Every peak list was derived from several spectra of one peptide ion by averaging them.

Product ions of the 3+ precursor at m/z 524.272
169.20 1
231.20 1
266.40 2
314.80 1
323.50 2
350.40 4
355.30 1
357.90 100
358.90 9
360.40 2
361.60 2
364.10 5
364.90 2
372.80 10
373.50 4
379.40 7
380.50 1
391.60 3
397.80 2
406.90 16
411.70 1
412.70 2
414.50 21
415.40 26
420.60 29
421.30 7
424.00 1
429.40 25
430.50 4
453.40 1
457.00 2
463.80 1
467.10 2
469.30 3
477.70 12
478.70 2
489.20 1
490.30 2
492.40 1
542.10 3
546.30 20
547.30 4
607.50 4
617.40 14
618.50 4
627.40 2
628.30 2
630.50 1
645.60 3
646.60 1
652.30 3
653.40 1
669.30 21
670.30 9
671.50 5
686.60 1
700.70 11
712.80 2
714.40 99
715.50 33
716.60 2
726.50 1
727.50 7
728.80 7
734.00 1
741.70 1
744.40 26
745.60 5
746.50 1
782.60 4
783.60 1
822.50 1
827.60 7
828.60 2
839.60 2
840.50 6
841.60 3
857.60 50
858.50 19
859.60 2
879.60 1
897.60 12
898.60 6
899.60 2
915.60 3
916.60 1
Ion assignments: 357.90 [y8^2] | 360.40 [y4] | 372.80 [b7^2] | 414.50 [y9^2] | 429.40 [b8^2] | 477.70 [b9^2] | 546.30 [y6] | 547.30 [y6 iso1] | 607.50 [y12^2] | 617.40 [y7] | 618.50 [y7 iso1] | 700.70 [y14^2] | 714.40 [y8] | 715.50 [y8 iso1] | 744.40 [b7] | 745.60 [b7 iso1] | 827.60 [y9] | 828.60 [y9 iso1] | 840.50 [b8-NH3] | 841.60 [b8-NH3 iso1] | 857.60 [b8] | 858.50 [b8 iso1]
Best candidate: NGGERMVLPAGEAAAK
Estimated confidence: 0.99
Modifications: none
Formula: C65H111N21O22S
Theoretical neutral mass: 1569.7933 Da
Source protein: Large ribosomal subunit protein eL6 (rpl6, P79071)
Location: 11-26

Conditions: Species: Schizosaccharomyces pombe. The peptide ions were fragmented by CID. The fragment scans are low resolution (about ±0.5 m/z).